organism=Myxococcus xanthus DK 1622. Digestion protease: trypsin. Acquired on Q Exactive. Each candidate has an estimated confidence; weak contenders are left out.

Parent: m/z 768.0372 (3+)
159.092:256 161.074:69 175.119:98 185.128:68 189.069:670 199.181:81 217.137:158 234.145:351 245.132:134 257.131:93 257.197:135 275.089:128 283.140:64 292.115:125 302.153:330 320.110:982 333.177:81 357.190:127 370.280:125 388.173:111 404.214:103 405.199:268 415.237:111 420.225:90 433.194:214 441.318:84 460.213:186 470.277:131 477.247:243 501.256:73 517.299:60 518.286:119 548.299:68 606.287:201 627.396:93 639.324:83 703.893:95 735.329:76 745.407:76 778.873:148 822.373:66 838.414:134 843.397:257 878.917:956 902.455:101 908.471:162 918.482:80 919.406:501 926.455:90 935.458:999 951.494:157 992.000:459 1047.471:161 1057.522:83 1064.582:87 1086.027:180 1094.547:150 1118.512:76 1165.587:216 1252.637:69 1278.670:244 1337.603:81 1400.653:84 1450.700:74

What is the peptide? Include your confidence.
MGMLLAERPGQAGAPSEEGWSK
Reliability: confident

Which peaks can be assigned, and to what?
234.145 y2, 420.225 y3, 477.247 y4, 606.287 y5, 735.329 y6, 919.406 y8, 460.213 y8²⁺, 1047.471 y10, 1118.512 y11, 1400.653 y14, 778.873 y15²⁺, 843.397 y16²⁺, 878.917 y17²⁺, 935.458 y18²⁺, 992.000 y19²⁺, 1057.522 y20²⁺, 1086.027 y21²⁺, 189.069 b2, 320.110 b3, 433.194 b4, 902.455 b8, 926.455 y18-H2O²⁺, 161.074 a2, 292.115 a3, 405.199 a4, 185.128 int. LA, 217.137 int. ML-CO, 245.132 int. ML, 283.140 int. PGQ, 302.153 int. GML, 357.190 int. AER, 415.237 int. GMLL, 159.092 imm W

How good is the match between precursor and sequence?
The expected m/z is 768.0367, making the error +0.7 ppm.

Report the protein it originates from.
WGR domain protein (MXAN_5849, Q1D037), residues 223 to 244.

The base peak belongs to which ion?
You are looking at y18²⁺ at m/z 935.458, which corresponds to the last 18 residues (LAERPGQAGAPSEEGWSK), charge 2+.